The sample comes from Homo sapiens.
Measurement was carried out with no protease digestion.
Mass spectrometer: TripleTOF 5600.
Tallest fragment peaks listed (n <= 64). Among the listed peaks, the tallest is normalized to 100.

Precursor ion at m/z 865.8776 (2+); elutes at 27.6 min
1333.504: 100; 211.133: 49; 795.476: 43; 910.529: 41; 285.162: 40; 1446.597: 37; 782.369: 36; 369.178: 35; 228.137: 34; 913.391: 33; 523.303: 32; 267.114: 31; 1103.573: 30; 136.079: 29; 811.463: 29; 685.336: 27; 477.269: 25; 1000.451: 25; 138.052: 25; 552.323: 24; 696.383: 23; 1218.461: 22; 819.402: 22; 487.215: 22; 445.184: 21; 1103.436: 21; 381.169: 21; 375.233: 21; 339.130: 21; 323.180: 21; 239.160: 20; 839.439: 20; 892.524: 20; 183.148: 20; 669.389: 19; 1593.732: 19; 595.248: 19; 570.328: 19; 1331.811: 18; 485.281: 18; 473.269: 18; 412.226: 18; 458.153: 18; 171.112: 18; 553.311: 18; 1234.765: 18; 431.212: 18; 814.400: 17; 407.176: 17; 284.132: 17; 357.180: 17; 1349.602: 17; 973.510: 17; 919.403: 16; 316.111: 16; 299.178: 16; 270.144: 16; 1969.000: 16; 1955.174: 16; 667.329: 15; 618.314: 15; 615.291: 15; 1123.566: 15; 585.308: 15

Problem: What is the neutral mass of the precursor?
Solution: Mass (neutral) 1729.741 Da, computed as (m/z − 1.00728) × 2.

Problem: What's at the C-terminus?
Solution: Arginine [R].

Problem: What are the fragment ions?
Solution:
y_3 +ISR	375.233
y_6 +YED	782.369
y_7 +M	913.391
y_8 +S	1000.451
y_9 +C	1103.436
y_10 +D	1218.461
y_11 +D	1333.504
y_12 +L	1446.597
b_2 +GL	171.112

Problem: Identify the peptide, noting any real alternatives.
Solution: GLNLDDCSMYEDISR
Estimated confidence: firm
Close rivals: none

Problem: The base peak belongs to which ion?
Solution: The annotation at m/z 1333.504 is y_11, which stands for the last 11 residues (DDCSMYEDISR), charge 1+.

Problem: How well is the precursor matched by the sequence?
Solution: By calculation the m/z is 865.8716, which means an error of +6.9 ppm.